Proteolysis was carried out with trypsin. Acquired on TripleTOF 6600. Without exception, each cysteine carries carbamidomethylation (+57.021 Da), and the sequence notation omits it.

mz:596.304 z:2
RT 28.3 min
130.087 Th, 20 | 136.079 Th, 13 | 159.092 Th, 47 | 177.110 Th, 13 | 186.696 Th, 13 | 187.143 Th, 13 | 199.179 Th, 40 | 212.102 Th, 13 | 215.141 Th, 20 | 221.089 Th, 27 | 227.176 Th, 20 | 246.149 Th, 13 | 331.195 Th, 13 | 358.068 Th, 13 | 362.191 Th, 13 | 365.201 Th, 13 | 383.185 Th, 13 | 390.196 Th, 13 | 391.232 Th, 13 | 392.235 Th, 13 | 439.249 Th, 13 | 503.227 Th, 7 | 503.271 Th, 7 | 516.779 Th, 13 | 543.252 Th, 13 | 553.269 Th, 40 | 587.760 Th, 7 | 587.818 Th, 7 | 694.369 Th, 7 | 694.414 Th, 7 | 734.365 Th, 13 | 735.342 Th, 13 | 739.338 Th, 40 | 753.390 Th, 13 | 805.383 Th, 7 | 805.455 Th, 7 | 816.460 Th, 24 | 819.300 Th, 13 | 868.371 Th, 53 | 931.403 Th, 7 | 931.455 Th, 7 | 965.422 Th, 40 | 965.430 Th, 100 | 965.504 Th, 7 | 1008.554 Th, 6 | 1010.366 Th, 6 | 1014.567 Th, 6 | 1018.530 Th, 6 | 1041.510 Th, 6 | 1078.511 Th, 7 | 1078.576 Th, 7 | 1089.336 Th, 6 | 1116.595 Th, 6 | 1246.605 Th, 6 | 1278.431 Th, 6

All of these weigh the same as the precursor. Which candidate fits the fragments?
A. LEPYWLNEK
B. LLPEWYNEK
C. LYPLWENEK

Pick B, LLPEWYNEK.

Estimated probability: 0.99
Peak labels: y1-NH3 130.087 | Imm-W 159.092 | a2 199.179 | b2 227.176 | y3 390.196 | y4 553.269 | y5 739.338 | y6 868.371 | y7 965.430 | y8 1078.511